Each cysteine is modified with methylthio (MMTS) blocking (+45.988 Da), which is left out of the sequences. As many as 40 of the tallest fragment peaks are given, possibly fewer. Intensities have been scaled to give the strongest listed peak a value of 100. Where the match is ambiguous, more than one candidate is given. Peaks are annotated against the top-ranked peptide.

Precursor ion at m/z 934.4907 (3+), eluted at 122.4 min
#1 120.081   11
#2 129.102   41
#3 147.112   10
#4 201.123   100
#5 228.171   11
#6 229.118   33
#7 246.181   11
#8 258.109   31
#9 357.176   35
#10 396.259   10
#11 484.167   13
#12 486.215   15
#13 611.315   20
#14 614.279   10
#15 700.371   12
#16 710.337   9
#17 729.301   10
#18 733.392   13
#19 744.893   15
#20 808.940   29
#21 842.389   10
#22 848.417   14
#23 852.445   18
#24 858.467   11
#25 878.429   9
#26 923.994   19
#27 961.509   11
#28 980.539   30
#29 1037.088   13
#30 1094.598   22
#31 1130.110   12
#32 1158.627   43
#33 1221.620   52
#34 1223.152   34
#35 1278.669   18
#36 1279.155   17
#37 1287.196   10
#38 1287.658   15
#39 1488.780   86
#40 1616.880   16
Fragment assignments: 147.11 y1, 246.18 y2, 733.39 y6, 848.42 y7, 961.51 y8, 1221.62 y10, 611.32 y10++, 1488.78 y13, 744.89 y13++, 1616.88 y14, 808.94 y14++, 858.47 y15++, 923.99 y16++, 980.54 y17++, 1037.09 y18++, 1094.60 y19++, 1130.11 y20++, 1158.63 y21++, 1223.15 y22++, 229.12 b2, 357.18 b3, 486.22 b4, 614.28 b6, 729.30 b7, 842.39 b8, 129.10 y1-H2O, 228.17 y2-H2O, 1278.67 y23-NH3++, 201.12 a2, 258.11 internal QE, 396.26 internal KPGL
Peptide candidates:
1) DIQEGADILMVKPGLPYLDMVQEVK (firm, 99%)
Chemical formula: C125H205N29O39S2; Calculated mass: 2800.4391 Da; Mass error: +4.0 ppm; Matched intensity: 87%; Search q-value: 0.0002; Protein: Delta-aminolevulinic acid dehydratase (Alad, P06214); Position in protein: 241-265; Organism: Rattus norvegicus; Stretches of unproven order: D1-I2, P13-L15, P16-Y17, M20-E23

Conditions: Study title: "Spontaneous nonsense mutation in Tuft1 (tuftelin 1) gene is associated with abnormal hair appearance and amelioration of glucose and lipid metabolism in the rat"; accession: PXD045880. The sample comes from Rattus norvegicus. The sample: strain: BXH6 recombinant inbred; material: liver; genotype: Tuft1 nonsense mutant. Protease used: trypsin. The peptide ions were fragmented by HCD; the mass spectrometer was Orbitrap Exploris 480.